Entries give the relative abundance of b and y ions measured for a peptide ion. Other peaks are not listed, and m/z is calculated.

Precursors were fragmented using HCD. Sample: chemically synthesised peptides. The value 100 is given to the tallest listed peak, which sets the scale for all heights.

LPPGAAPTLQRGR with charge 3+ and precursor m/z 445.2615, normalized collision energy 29
- 827.485 / 2 "y7"
- 610.847 / 4 "y12++"
- 562.320 / 100 "y11++"
- 513.794 / 13 "y10++"
- 485.283 / 2 "y9++"
- 449.764 / 1 "y8++"
- 436.255 / 1 "b5"
- 414.246 / 3 "y7++"
- 232.140 / 1 "y2"
- 211.144 / 5 "b2"
- 175.119 / 2 "y1"

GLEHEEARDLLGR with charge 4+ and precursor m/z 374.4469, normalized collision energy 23
- 598.313 / 3 "y10++"
- 575.778 / 7 "b10++"
- 573.336 / 1 "y5"
- 529.783 / 28 "y9++"
- 519.236 / 3 "b9++"
- 479.920 / 12 "y12+++"
- 465.262 / 8 "y8++"
- 442.225 / 100 "y11+++"
- 400.741 / 12 "y7++"
- 399.211 / 21 "y10+++"
- 345.224 / 3 "y3"
- 232.140 / 8 "y2"
- 175.119 / 2 "y1"
- 171.113 / 9 "b2"

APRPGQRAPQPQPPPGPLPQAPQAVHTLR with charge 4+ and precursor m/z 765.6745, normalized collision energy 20
- 1217.675 / 3 "y11"
- 1120.622 / 1 "y10"
- 1070.082 / 4 "b21++"
- 1034.564 / 1 "b20++"
- 992.564 / 2 "y9"
- 924.832 / 1 "b27+++"
- 922.008 / 21 "b18++"
- 921.526 / 9 "y8"
- 891.149 / 1 "b26+++"
- 824.474 / 1 "y7"
- 818.456 / 1 "y23+++"
- 816.940 / 7 "b16++"
- 812.440 / 1 "b24+++"
- 766.422 / 100 "y22+++"
- 713.724 / 5 "b21+++"
- 696.415 / 1 "y6"
- 691.376 / 1 "b13++"
- 690.045 / 1 "b20+++"
- 647.359 / 1 "b19+++"
- 642.850 / 3 "b12++"
- 625.378 / 1 "y5"
- 615.008 / 1 "b18+++"
- 609.341 / 15 "y11++"
- 577.313 / 1 "b17+++"
- 544.962 / 1 "b16+++"
- 530.294 / 1 "b10++"
- 526.310 / 1 "y4"
- 525.955 / 1 "b15+++"
- 496.785 / 1 "y9++"
- 493.604 / 1 "b14+++"
- 461.267 / 7 "y8++"
- 428.902 / 1 "b12+++"
- 389.251 / 1 "y3"
- 313.193 / 1 "y5++"
- 263.658 / 1 "y4++"
- 175.119 / 1 "y1"
- 169.097 / 1 "b2"

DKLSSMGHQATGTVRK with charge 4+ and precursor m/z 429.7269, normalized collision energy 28
- 860.495 / 11 "y8"
- 732.436 / 11 "y7"
- 680.344 / 100 "y13++"
- 661.399 / 14 "y6"
- 636.828 / 92 "y12++"
- 607.285 / 20 "b12++"
- 593.311 / 49 "y11++"
- 560.352 / 70 "y5"
- 534.291 / 19 "y15+++"
- 531.277 / 26 "b5"
- 527.791 / 82 "y10++"
- 523.932 / 11 "b15+++"
- 503.330 / 10 "y4"
- 499.281 / 39 "y9++"
- 492.732 / 17 "b9++"
- 491.593 / 63 "y14+++"
- 453.898 / 58 "y13+++"
- 430.751 / 20 "y8++"
- 428.703 / 9 "b8++"
- 424.887 / 14 "y12+++"
- 402.282 / 39 "y3"
- 395.877 / 8 "y11+++"
- 366.722 / 11 "y7++"
- 357.213 / 29 "b3"
- 352.197 / 7 "y10+++"
- 333.189 / 19 "y9+++"
- 331.203 / 17 "y6++"
- 303.214 / 9 "y2"
- 280.679 / 11 "y5++"
- 252.169 / 13 "y4++"
- 244.129 / 48 "b2"
- 147.113 / 46 "y1"

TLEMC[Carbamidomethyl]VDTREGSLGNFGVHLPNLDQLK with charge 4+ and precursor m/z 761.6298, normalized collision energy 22
- 943.793 / 100 "y25+++"
- 900.779 / 42 "y24+++"
- 876.476 / 6 "y16++"
- 857.099 / 29 "y23+++"
- 832.960 / 4 "y15++"
- 827.462 / 9 "y7"
- 803.756 / 13 "y22+++"
- 776.418 / 18 "y14++"
- 770.733 / 13 "y21+++"
- 732.390 / 18 "y20+++"
- 698.708 / 3 "y19+++"
- 690.300 / 3 "b12++"
- 646.784 / 2 "b11++"
- 539.306 / 3 "y9++"
- 475.222 / 6 "b4"
- 388.255 / 3 "y3"
- 344.182 / 28 "b3"
- 215.139 / 63 "b2"
- 147.113 / 3 "y1"